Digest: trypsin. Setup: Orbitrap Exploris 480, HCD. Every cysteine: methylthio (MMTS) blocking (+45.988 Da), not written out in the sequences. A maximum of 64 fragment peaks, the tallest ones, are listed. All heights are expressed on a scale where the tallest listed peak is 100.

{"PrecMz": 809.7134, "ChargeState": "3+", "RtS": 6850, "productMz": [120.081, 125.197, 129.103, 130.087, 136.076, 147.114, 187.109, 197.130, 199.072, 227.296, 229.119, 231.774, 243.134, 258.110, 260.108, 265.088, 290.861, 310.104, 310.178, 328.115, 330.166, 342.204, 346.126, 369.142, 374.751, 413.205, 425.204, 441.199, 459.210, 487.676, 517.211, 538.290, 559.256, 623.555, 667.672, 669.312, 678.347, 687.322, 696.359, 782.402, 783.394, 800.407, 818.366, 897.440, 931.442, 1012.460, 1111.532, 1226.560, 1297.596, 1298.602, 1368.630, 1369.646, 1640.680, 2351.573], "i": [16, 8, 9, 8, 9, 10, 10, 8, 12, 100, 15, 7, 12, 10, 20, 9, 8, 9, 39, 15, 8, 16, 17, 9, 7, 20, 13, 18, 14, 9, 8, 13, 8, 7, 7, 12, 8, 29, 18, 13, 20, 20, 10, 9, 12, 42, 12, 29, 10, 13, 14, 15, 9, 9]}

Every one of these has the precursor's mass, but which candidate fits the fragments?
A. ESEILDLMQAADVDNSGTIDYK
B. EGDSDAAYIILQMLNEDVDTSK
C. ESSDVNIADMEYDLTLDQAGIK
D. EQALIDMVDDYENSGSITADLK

Select A (ESEILDLMQAADVDNSGTIDYK). The matched b and y ions number 17 for A, 1 for B, 1 for C and 2 for D.

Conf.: 99%
Marked peaks: 1012.460: y9 | 310.178: y2 | 1226.560: y11 | 687.322: b6 | 783.394: y7 | 800.407: b7 | 260.108: int MQ | 441.199: b4-H2O | 696.359: y6 | 346.126: b3 | 342.204: int ILD | 328.115: b3-H2O | 229.119: int LD | 459.210: b4 | 1368.630: y13 | 1298.602: b12-H2O | 782.402: b7-H2O | 425.204: y3 | 538.290: y4 | 931.442: b8 | 243.134: int EI | 669.312: b6-H2O | 1111.532: y10 | 199.072: b2-H2O | 1297.596: y12 | 258.110: int AAD | 147.114: y1 | 897.440: y8 | 136.076: immonium Y | 129.103: y1-H2O | 130.087: y1-NH3 | 330.166: int SEI | 678.347: y6-H2O